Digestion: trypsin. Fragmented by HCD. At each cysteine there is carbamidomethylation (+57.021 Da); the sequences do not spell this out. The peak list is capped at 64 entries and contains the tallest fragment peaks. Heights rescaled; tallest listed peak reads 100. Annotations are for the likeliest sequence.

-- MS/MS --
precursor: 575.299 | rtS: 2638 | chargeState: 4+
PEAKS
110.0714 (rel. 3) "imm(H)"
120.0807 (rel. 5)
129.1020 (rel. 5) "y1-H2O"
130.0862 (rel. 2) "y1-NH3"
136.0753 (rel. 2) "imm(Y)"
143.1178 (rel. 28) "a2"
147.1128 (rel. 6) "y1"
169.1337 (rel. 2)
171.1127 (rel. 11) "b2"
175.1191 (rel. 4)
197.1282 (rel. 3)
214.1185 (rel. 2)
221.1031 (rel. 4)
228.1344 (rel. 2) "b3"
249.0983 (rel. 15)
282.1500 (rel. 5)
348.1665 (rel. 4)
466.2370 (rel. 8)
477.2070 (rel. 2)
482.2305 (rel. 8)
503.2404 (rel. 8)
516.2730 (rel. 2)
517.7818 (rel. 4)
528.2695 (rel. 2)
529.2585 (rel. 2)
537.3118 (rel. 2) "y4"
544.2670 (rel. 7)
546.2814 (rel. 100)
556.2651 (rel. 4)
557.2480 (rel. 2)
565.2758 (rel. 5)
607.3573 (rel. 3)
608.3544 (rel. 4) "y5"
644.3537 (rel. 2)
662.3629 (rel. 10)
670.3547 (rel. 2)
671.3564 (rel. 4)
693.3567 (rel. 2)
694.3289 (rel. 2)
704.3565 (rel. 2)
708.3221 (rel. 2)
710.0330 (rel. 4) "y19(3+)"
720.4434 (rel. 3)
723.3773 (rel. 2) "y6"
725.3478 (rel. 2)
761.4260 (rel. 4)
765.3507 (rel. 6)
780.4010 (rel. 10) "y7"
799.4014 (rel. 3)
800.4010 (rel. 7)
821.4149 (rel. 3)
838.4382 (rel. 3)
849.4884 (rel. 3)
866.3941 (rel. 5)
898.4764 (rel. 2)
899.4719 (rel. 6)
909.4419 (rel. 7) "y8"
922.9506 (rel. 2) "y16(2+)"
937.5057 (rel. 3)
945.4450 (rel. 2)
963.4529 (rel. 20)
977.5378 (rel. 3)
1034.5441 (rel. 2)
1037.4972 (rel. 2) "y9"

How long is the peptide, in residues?
It contains 21 residues.

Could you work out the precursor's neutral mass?
2297.167 Da, where the mass equals 4 times (m/z − 1.00728).

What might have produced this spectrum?
#1 AVGLISHVLEQNQEGDAAYRK | confident

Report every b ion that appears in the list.
b2 and b3.

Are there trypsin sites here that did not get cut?
Count: 1. Location: after R20.

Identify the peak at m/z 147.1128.
The peak at m/z 147.1128 belongs to y1, i.e. the last residue (K), charge 1+.

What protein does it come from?
Methylglutaconyl-CoA hydratase, mitochondrial (AUH, Q13825, Homo sapiens), residues 250 to 270; number of other genes with the same peptide: 1.